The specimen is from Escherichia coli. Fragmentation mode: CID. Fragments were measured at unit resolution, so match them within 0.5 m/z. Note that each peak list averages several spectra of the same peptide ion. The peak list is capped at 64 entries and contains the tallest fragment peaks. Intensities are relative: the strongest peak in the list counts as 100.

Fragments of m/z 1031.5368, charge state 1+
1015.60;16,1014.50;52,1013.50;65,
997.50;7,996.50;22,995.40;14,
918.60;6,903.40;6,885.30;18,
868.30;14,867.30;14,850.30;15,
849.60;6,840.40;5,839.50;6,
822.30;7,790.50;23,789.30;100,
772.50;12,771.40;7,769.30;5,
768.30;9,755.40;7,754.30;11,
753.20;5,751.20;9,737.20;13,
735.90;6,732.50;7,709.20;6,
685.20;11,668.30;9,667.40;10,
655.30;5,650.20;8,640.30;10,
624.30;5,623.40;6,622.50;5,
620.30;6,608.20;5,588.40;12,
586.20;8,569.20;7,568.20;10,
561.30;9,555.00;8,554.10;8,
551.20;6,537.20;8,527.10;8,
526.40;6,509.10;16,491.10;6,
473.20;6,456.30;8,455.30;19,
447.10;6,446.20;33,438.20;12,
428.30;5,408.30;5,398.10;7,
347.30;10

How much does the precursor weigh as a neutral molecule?
1030.530 Da; that is (m/z − 1.00728) times 1.

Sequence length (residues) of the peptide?
10 amino acid residues.

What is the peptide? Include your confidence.
LEGGNDVSLK
Assignment confidence: very high, 99%
Next best: none

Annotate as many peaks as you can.
789.30 is y8, 1013.50 is parent-18, 446.20 is y4, 885.30 is b9, 867.30 is b9-18, 754.30 is b8-18, 685.20 is b7, 568.20 is b6-18, 561.30 is y5, 755.40 is b8-18 iso1, 447.10 is y4 iso1